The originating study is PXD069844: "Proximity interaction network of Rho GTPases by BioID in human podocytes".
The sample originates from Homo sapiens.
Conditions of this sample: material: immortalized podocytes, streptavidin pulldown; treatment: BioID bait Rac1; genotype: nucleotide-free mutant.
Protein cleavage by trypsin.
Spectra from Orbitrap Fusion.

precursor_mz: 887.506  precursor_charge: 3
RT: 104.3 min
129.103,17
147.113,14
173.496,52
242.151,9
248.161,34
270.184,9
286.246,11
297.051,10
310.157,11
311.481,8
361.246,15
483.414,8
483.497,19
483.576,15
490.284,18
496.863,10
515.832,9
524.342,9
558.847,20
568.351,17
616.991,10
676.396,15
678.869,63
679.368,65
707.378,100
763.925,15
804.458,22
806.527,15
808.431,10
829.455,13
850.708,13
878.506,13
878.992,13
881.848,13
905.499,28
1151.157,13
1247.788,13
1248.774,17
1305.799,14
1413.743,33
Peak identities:
129.103 → y(1)-H2O
147.113 → y(1)
242.151 → b(4)^2
248.161 → y(2)
361.246 → y(3)
490.284 → y(4)
515.832 → b(9)-NH3^2
524.342 → b(9)^2
558.847 → b(10)-H2O^2
676.396 → y(6)
678.869 → y(10)^2
679.368 → y(10)^2 isotope
707.378 → y(11)^2
763.925 → y(12)^2
804.458 → y(7)
806.527 → b(7)
878.506 → b(14)^2
881.848 → precursor-NH3^3
905.499 → y(8)
1247.788 → b(11)
1413.743 → y(11)
Top candidate: KPEKPLILQSLGPK[Biotin]TQSVEITK, probability 85%
Modified residues: biotinylation on K14
Theoretical neutral mass: 2659.4983 Da
Explained intensity: 66%
Backbone bonds with an ion: 13 of 21
Source protein: CD2-associated protein (CD2AP, Q9Y5K6)
Position in protein: 240-261
Protein's organism: Homo sapiens
Stretches of unproven order: K1-K4, P5-I7, L8-Q9, P13-K14, S17-V18